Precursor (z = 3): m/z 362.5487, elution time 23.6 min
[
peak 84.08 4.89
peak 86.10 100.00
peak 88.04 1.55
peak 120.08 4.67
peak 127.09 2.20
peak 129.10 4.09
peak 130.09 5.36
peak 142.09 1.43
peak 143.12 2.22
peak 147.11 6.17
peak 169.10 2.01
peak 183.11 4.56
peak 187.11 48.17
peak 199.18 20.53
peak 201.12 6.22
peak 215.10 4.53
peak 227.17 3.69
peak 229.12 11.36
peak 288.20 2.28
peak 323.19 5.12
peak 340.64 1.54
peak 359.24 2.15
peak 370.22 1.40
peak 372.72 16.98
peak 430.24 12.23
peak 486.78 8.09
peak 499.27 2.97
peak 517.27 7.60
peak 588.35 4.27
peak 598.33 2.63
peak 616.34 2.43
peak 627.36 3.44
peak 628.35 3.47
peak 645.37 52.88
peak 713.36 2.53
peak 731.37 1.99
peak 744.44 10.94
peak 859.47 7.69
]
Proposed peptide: ILDVGGRVEK (confidence 99%)
Modified residues: none
Elemental formula: C47H84N14O15
Monoisotopic mass: 1084.6241 Da
Matched intensity: 89%
Bond coverage: 6 of 9
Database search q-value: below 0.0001
Protein match: Large ribosomal subunit protein bL31 (rpmE, Q0RD99)
Organism: Frankia alni
Order taken from the database: G6-E9
Identified fragments:
[
peak 84.08 4.89 "immonium K-NH3"
peak 86.10 100.00 "immonium L/I"
peak 88.04 1.55 "immonium D"
peak 120.08 4.67 "none"
peak 127.09 2.20 "none"
peak 129.10 4.09 "y1-H2O+"
peak 130.09 5.36 "y1-NH3+"
peak 142.09 1.43 "none"
peak 143.12 2.22 "none"
peak 147.11 6.17 "y1+"
peak 169.10 2.01 "none"
peak 183.11 4.56 "none"
peak 187.11 48.17 "DV-CO internal"
peak 199.18 20.53 "a2+"
peak 201.12 6.22 "LD-CO internal"
peak 215.10 4.53 "DV internal"
peak 227.17 3.69 "b2+"
peak 229.12 11.36 "LD internal"
peak 288.20 2.28 "none"
peak 323.19 5.12 "y6++"
peak 340.64 1.54 "none"
peak 359.24 2.15 "none"
peak 370.22 1.40 "VGGR internal"
peak 372.72 16.98 "y7++"
peak 430.24 12.23 "y8++"
peak 486.78 8.09 "y9++"
peak 499.27 2.97 "none"
peak 517.27 7.60 "none"
peak 588.35 4.27 "y5+"
peak 598.33 2.63 "none"
peak 616.34 2.43 "none"
peak 627.36 3.44 "y6-H2O+"
peak 628.35 3.47 "y6-NH3+"
peak 645.37 52.88 "y6+"
peak 713.36 2.53 "none"
peak 731.37 1.99 "none"
peak 744.44 10.94 "y7+"
peak 859.47 7.69 "y8+"
]

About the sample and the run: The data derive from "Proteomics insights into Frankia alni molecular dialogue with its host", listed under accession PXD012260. The sample originates from Frankia alni ACN14a. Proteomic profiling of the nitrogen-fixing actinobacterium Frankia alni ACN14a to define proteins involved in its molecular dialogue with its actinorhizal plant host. The sample: strain: ACN14a. Digest: trypsin. Run on Q Exactive.